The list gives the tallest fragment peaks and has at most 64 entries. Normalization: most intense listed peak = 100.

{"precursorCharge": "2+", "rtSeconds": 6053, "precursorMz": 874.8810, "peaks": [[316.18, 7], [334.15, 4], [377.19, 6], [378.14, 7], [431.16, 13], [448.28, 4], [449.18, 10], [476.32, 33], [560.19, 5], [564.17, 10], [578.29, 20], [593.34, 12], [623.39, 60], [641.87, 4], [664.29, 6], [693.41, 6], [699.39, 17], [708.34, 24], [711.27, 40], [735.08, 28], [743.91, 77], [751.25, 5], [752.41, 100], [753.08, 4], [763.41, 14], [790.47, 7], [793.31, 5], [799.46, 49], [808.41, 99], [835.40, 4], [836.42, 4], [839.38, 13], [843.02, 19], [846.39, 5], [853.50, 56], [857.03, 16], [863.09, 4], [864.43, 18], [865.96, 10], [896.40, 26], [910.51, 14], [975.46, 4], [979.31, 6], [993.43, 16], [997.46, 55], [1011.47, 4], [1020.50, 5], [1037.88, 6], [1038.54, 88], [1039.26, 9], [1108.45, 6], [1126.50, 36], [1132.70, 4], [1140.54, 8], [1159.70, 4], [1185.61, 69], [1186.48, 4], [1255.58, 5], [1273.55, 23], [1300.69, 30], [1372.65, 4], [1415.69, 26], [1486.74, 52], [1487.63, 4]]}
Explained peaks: 334.15 y3 +AED, 449.18 y4 +D, 564.17 y5 +D, 711.27 y6 +F, 839.38 y7 +Q, 896.40 y8 +G, 997.46 y9 +T, 1126.50 y10 +E, 1273.55 y11 +F, 1372.65 y12 +V, 377.19 b1 +(tmt)-M(ox), 476.32 b2 +V, 623.39 b3 +F, 752.41 b4 +E, 853.50 b5 +T, 910.51 b6 +G, 1038.54 b7 +Q, 1185.61 b8 +F, 1300.69 b9 +D, 1415.69 b10 +D, 1486.74 b11 +A, 316.18 y3-H2O, 431.16 y4-H2O, 693.41 y6-H2O, 1108.45 y10-H2O, 1255.58 y11-H2O, 835.40 b5-H2O, 836.42 b5-NH3, 1020.50 b7-H2O, 448.28 a2, 865.96 p-H2O^2, 1186.48 b8+i, 1487.63 b11+i
Best match: (tmt)-M(ox)VFETGQFDDAED
Confidence: 99%
Mods: a TMT 6/10/11-plex tag on the N-terminus and oxidation on M1
Precursor mass error: +1.4 ppm
Intensity explained: 62%
Bond coverage: 11 of 12
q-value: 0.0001
From protein: Coordinator of PRMT5 and differentiation stimulator (COPRS, Q9NQ92)
Protein positions: 172-184
Taxon: Homo sapiens
Neutral mass: 1747.747 Da

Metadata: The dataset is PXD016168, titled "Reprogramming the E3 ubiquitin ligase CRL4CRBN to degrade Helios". The biological source of the sample is Homo sapiens. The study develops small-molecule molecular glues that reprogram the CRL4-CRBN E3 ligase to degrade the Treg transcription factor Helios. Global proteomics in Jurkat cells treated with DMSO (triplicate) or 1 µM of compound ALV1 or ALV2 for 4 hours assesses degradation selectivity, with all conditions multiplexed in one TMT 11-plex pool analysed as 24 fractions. Sample conditions: run type: fraction series; strain: Jurkat; material: cells; health: T-cell acute lymphoblastic leukemia cell line; time: 4 hours; tmt channels: vehicle (DMSO) x3, ALV1 1 µM, ALV2 1 µM; fraction: 10. Proteins were proteolysed with trypsin. These are CID spectra acquired on Orbitrap Fusion Lumos. Fragment tolerance: 0.5 m/z.